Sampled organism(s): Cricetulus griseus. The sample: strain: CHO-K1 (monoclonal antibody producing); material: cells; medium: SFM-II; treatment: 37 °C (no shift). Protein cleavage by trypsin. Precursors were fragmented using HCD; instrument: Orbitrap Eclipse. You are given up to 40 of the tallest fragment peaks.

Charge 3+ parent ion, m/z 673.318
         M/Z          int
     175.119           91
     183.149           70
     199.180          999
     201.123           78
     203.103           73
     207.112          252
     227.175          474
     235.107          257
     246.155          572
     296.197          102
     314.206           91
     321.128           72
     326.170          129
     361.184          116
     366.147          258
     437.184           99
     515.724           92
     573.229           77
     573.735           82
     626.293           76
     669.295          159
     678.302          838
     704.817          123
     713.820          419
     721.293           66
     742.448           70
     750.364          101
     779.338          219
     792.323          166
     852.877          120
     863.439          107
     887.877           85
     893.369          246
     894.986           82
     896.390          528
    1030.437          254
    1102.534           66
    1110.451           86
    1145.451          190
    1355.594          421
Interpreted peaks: 175.12 = y1; 199.18 = a2; 201.12 = LS internal; 207.11 = SF-CO internal; 227.18 = b2; 235.11 = SF internal; 246.16 = y2; 296.20 = b3-H2O; 314.21 = b3; 326.17 = PID internal; 361.18 = y3; 366.15 = SFM internal; 437.18 = SFMA internal; 515.72 = y9++; 573.23 = y10++; 573.74 = y10++ isotope; 669.30 = y12-H2O++; 678.30 = y12++; 704.82 = y13-H2O++; 713.82 = y13++; 721.29 = y6; 779.34 = y14++; 792.32 = y7; 852.88 = y15++; 887.88 = y16-NH3++; 893.37 = y8; 896.39 = y16++; 1030.44 = y9; 1145.45 = y10; 1355.59 = y12
Possible peptides:
1. LLSFMAPIDHTAMNDDAR	0.99
Chemical formula: C86H136N24O28S2
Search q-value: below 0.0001
From protein: Apoptosis antagonizing transcription factor (Aatf, A0A8C2LHT3)
Protein positions: 530-547
Taxon: Cricetulus griseus